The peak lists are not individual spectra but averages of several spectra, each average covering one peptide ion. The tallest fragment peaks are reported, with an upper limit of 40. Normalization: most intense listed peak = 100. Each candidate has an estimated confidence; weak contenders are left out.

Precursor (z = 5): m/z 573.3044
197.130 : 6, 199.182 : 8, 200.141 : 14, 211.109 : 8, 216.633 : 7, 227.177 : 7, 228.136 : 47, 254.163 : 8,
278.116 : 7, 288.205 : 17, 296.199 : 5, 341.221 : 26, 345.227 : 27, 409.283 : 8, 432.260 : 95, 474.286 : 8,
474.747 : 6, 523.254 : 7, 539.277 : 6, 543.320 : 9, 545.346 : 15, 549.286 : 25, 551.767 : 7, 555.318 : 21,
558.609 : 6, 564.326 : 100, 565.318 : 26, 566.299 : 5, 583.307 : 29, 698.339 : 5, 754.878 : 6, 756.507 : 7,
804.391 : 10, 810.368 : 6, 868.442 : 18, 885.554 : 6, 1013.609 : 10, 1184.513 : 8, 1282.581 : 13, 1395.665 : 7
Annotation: 288.205 y(2)+ +LR, 345.227 y(3)+ +G, 432.260 y(4)+ +S, 216.633 y(4)++, 545.346 y(5)+ +I, 564.326 y(10)++, 228.136 b(2)+ +LN, 341.221 b(3)+ +L, 868.442 b(15)++, 555.318 y(10)-H2O++, 211.109 b(2)-NH3+, 200.141 a(2)+, 199.182 internal-LL-CO, 227.177 internal-LL, 254.163 internal-PR, 583.307 internal-PRMPT
Best match: LNLLVTDKHVEGWDDPRMPTISGLR [90%]
Elemental formula: C126H204N36O38S | Intensity explained: 68% | Bond coverage: 7 of 24 | From protein: Glutamine--tRNA ligase (glnS, P00962) | Position in protein: 274-298 | Protein's organism: Escherichia coli

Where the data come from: Sample species: Escherichia coli. The method of fragmentation was HCD.